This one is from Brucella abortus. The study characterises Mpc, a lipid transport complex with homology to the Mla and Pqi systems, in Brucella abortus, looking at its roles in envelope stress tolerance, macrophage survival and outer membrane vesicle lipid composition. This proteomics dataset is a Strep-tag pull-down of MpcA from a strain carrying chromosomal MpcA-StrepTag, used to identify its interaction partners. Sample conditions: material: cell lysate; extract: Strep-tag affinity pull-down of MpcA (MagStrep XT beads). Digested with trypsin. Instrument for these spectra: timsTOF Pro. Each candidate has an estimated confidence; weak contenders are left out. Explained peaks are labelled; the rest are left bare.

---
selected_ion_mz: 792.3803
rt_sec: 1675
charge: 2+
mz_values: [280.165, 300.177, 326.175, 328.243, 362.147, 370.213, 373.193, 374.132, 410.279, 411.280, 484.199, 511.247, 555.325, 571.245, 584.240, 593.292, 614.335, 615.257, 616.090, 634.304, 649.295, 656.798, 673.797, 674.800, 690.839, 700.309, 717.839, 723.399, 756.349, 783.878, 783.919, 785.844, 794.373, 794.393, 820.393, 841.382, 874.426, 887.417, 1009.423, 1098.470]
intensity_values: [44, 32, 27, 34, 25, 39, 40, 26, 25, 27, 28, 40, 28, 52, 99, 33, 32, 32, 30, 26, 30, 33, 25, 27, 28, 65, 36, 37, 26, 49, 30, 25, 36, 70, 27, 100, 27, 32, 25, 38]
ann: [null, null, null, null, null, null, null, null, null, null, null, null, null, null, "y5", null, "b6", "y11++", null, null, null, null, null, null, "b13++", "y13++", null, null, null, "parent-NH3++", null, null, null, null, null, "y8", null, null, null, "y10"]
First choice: ALGLMQEGTVHNENA
Estimated confidence: 99%
Mods: none; Formula: C65H106N20O24S; Precursor mass error: +3.2 ppm; Bonds covered: 7 of 14; From protein: tRNA threonylcarbamoyladenosine biosynthesis protein TsaE (BruAb1_2075, Q57AG0); Residues: 499-513; Protein's organism: Brucella abortus; Precursor neutral mass: 1582.746 Da; Order not shown by the fragments: A1-L2, G3-L4, G8-V10, H11-E13, N14-A15